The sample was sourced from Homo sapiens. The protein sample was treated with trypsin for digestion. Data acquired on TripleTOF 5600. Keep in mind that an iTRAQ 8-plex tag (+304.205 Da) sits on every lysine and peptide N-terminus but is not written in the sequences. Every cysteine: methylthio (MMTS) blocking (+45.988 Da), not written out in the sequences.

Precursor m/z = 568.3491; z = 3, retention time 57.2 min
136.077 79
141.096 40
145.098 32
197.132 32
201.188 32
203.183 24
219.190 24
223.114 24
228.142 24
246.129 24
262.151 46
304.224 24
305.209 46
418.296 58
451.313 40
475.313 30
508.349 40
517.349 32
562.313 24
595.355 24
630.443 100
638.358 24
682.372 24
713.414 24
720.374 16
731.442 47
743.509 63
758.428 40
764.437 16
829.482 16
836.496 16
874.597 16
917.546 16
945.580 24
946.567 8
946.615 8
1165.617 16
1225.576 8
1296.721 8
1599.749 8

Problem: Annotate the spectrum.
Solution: {"451.313": "y1 +K", "508.349": "y2 +G", "758.428": "y4 +YS", "829.482": "y5 +A", "418.296": "b1 +I", "630.443": "b3 +VL", "136.077": "Imm-Y", "305.209": "cleaved tag"}

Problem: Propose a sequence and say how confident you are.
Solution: IVLLMAYSGK
Confidence: confident, 98%

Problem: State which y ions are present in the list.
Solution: y1, y2, y4 and y5.

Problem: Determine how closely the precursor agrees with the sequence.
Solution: Error -3.4 ppm vs. calculated m/z 568.3510.